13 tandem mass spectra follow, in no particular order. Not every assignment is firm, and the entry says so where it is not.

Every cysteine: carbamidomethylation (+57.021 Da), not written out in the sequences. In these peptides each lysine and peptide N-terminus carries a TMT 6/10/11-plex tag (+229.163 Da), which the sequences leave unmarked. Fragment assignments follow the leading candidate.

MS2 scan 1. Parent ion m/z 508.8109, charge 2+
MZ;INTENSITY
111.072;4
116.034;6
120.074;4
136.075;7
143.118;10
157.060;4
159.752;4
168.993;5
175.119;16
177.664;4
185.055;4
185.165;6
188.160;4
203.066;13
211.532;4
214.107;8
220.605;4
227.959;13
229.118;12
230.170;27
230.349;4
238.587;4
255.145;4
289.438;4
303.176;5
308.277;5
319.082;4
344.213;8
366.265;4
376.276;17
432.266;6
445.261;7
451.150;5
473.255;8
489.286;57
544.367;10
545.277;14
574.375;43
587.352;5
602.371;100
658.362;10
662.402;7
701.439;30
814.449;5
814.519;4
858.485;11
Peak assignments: no ion series assigned
Sequences that fit: no reliable match

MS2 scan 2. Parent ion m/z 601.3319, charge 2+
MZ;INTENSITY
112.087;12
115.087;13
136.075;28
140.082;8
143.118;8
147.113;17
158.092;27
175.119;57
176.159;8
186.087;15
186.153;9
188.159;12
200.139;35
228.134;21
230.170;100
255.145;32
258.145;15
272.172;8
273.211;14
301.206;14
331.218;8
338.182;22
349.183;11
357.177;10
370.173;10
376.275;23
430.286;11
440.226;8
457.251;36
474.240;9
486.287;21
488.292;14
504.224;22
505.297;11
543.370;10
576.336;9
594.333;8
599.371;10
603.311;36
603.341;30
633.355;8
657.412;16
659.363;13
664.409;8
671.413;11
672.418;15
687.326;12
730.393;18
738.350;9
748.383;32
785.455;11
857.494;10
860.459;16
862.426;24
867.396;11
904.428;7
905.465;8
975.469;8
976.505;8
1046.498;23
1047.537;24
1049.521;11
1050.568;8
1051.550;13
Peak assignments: no ion series assigned
Sequences that fit: unidentified

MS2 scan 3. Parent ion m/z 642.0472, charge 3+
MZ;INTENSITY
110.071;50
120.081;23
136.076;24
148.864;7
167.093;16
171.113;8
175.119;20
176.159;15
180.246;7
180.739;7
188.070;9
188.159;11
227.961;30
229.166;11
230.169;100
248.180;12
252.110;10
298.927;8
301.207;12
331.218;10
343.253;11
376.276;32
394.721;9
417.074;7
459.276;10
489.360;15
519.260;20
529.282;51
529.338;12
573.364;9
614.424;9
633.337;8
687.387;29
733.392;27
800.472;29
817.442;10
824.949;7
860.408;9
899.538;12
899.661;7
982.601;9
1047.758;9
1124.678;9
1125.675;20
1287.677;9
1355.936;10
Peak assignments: 376.276 -> y1 +K, 489.360 -> y2 +L, 687.387 -> b4, 800.472 -> b5 +I, 899.538 -> b6 +V, 633.337 -> b9(2+) +HND, 110.071 -> H immonium, 230.169 -> whole tag
Sequences that fit:
#1 QVTEIVHNDAVLK (confidence 0.90)
Molecular formula: C80[13C]8H148N20[15N]2O25; Matched intensity: 36%; Cleavages seen: 6 of 12

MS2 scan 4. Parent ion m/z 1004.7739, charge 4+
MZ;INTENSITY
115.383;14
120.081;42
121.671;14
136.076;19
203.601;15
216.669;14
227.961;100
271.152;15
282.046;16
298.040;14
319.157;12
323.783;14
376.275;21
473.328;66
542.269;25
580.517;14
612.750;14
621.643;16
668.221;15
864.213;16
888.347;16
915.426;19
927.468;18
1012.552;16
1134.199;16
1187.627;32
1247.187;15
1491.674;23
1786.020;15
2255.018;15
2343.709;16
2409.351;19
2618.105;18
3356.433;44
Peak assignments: no ion series assigned
Sequences that fit: none found

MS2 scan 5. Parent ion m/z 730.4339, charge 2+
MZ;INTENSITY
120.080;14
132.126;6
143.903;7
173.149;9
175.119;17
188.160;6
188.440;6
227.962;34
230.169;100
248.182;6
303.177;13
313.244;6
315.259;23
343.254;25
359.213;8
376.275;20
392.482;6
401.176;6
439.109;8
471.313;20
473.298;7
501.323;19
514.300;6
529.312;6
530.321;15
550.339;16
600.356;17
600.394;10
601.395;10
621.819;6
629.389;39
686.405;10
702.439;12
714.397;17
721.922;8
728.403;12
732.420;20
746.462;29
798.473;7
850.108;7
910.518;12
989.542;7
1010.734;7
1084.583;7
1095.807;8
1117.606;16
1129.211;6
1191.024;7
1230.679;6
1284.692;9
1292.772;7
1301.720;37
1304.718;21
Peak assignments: 376.275 -> y1 +K, 550.339 -> y3 +SS, 746.462 -> y5 +PV, 989.542 -> y7 +EN, 1117.606 -> y8 +Q, 343.254 -> b1 +I, 471.313 -> b2 +Q, 600.356 -> b3 +E, 714.397 -> b4 +N, 910.518 -> b6 +PV, 1084.583 -> b8 +SS, 315.259 -> a1, 686.405 -> a4, 721.922 -> parent-NH3(2+), 230.169 -> whole tag
Sequences that fit:
#1 IQENPVSSK (confidence 0.65)

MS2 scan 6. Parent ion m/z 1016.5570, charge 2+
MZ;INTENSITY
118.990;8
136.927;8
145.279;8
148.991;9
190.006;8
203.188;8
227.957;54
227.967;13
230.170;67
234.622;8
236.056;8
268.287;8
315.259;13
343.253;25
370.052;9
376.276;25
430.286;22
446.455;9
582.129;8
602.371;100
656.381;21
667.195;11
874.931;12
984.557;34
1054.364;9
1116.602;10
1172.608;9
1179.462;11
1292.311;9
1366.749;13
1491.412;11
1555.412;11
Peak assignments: 376.276 -> y1 +K, 602.371 -> y3 +PE, 1116.602 -> y8, 343.253 -> b1 +L, 430.286 -> b2 +S, 656.381 -> b4 +PE, 1366.749 -> b11-CH4SO, 315.259 -> a1, 984.557 -> parent-CH4SO(2+), 230.170 -> whole tag
Sequences that fit:
#1 LSPELM(ox)ALNTDPEK (confidence 0.80)

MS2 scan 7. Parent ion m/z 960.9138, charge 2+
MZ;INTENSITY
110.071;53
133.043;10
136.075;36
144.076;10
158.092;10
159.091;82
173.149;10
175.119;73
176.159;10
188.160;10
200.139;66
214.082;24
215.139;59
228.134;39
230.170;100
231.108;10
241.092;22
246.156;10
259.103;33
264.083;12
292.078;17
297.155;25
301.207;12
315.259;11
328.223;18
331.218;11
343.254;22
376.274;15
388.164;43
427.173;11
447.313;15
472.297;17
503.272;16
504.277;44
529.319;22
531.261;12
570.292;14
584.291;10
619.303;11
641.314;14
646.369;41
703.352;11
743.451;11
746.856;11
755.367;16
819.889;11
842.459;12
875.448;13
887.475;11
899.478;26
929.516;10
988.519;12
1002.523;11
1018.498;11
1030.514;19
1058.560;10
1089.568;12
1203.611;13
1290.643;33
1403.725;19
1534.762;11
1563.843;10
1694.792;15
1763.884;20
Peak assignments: no ion series assigned
Sequences that fit: no confident match

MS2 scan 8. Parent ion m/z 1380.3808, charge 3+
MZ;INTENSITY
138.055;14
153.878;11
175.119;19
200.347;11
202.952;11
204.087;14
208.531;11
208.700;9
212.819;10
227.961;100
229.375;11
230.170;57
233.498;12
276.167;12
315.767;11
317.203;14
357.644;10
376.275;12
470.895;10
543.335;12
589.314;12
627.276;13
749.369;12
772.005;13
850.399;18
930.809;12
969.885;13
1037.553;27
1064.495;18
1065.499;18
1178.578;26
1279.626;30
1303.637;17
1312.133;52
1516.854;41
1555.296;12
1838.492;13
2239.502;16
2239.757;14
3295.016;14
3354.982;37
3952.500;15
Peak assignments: no ion series assigned
Sequences that fit: not identified

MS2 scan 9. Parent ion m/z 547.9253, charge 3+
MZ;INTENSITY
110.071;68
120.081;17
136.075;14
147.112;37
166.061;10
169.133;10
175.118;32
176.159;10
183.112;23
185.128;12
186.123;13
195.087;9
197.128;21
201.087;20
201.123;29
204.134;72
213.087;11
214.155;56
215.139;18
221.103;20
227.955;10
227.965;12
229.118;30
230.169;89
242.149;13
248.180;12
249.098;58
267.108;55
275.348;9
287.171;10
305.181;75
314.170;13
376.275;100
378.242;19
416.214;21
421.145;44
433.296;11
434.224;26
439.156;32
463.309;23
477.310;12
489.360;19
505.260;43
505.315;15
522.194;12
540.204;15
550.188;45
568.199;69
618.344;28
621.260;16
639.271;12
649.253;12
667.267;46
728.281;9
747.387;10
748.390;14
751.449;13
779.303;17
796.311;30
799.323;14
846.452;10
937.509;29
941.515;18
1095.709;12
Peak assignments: no ion series assigned
Sequences that fit: unidentified

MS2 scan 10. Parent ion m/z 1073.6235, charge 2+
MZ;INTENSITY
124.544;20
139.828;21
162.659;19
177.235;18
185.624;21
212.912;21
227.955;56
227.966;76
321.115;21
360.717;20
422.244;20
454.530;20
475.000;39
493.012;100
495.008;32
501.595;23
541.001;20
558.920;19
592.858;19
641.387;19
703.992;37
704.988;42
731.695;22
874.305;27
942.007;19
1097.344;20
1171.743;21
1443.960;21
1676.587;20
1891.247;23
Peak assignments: no ion series assigned
Sequences that fit: unidentified

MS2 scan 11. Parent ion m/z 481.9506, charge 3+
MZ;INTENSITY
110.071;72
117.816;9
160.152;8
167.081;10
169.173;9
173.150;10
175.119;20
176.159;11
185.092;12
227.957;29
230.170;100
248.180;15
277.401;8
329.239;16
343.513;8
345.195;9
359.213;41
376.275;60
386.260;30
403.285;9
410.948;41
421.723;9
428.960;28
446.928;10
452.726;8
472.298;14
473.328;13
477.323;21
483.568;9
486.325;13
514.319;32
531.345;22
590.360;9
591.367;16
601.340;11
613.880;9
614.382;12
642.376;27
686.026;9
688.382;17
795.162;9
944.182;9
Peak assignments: 376.275 -> y1 +K, 477.323 -> y2 +T, 591.367 -> y3 +N, 329.239 -> b1 +V, 386.260 -> b2 +G, 514.319 -> b3 +Q, 642.376 -> b4 +Q, 688.382 -> y4-NH3, 486.325 -> a3, 614.382 -> a4, 230.170 -> whole tag
Sequences that fit:
#1 VGQQPNNTK (confidence 0.95)
Molecular formula: C56[13C]8H108N16[15N]2O19; Matched intensity: 41%; Cleavages seen: 7 of 8; Protein: RNA polymerase II-associated factor 1 homolog (atms, Q9VN55)

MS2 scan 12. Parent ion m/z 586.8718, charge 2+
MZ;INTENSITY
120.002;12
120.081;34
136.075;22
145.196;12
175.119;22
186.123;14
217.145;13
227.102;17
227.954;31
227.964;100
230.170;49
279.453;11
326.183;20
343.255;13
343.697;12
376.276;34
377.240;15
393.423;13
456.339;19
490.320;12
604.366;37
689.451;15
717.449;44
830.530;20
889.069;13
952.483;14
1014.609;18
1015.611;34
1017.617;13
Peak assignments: 175.119 -> y1 +R, 377.240 -> b1 +F, 490.320 -> b2 +L, 604.366 -> b3 +N, 717.449 -> b4 +L, 830.530 -> b5 +L, 326.183 -> y3-NH3, 689.451 -> a4, 120.081 -> F immonium, 230.170 -> whole tag
Sequences that fit:
#1 FLNLLPAR (confidence 0.90)
Molecular formula: C53[13C]4H94N13[15N]O12; Matched intensity: 39%; Cleavages seen: 6 of 7; Protein: Geranylgeranyl transferase type-1 subunit beta (betaggt-I, Q24172)

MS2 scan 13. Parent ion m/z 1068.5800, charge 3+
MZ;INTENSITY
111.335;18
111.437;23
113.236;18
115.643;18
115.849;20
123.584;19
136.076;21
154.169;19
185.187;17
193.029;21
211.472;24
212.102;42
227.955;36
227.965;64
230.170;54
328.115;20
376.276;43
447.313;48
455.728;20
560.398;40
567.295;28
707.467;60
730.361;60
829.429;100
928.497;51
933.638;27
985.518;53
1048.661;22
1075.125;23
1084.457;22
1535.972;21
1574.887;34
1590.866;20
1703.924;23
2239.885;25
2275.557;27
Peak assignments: 376.276 -> y1 +K, 447.313 -> y2 +A, 560.398 -> y3 +L, 707.467 -> y4 +F, 933.638 -> y6 +LL, 1048.661 -> y7 +D, 567.295 -> b3 +SYS, 730.361 -> b4 +Y, 829.429 -> b5 +V, 928.497 -> b6 +V, 985.518 -> b7 +G, 212.102 -> int(PN), 136.076 -> Y immonium, 230.170 -> whole tag
Sequences that fit:
#1 SYSYVVGLSTSQEPNWQDLLFLAK (confidence 0.90)
Molecular formula: C143[13C]8H229N31[15N]2O43; Matched intensity: 55%; Cleavages seen: 11 of 23; Protein: GMP synthase (glutamine-hydrolyzing) (bur, Q8WSN4)

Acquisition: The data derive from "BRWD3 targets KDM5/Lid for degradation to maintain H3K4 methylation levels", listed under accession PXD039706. The biological material was derived from Drosophila melanogaster. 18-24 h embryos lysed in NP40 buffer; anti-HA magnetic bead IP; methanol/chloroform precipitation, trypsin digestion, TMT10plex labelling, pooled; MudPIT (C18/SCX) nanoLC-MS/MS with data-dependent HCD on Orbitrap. Recorded for this sample: material: embryos; time: 18-24 h after egg laying; extract: anti-HA immunoprecipitation; mixed conditions: BRWD3-HA IP and Oregon-R control IP, 3 replicates each. The proteins had been digested by trypsin. Instrument used: Orbitrap Fusion. Fragmentation used: HCD.